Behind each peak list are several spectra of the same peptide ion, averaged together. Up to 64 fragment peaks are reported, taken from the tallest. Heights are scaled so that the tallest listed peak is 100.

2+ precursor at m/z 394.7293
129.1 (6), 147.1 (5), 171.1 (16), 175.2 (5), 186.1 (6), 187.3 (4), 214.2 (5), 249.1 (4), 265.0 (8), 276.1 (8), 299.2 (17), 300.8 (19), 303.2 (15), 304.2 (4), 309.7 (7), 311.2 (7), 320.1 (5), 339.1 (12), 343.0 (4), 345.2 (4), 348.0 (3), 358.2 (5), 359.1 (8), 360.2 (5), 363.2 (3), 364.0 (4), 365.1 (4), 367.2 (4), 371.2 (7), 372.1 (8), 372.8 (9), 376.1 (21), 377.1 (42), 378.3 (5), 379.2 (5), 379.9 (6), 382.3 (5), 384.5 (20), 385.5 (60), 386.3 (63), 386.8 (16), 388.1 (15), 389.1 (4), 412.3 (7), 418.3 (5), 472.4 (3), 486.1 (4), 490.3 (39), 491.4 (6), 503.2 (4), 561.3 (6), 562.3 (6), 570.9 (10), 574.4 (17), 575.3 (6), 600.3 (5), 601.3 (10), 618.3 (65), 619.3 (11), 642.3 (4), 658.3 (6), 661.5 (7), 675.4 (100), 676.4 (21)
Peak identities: {"675.4": "y6", "618.3": "y5", "385.5": "precursor-H2O^2", "377.1": "y3", "490.3": "y4", "676.4": "y6 M+1", "300.8": "y5-H2O^2", "299.2": "b3", "171.1": "b2", "619.3": "y5 M+1", "601.3": "y5-NH3", "276.1": "y2", "412.3": "b4", "491.4": "y4 M+1", "658.3": "y6-NH3", "129.1": "y1-H2O", "378.3": "y3 M+1", "147.1": "y1", "600.3": "y5-H2O", "642.3": "b6"}
Hits:
1. IGQITEK (99%)
Modified residues: none | Share of listed intensity explained: 55% | Backbone bonds with an ion: 6 of 6 | From protein: Probable mitochondrial-processing peptidase subunit beta (qcr1, Q9P7X1) | Organism: Schizosaccharomyces pombe

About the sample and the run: Organism(s): Schizosaccharomyces pombe. Fragmented using CID. Low-resolution MS/MS; allow 0.5 m/z on fragment masses.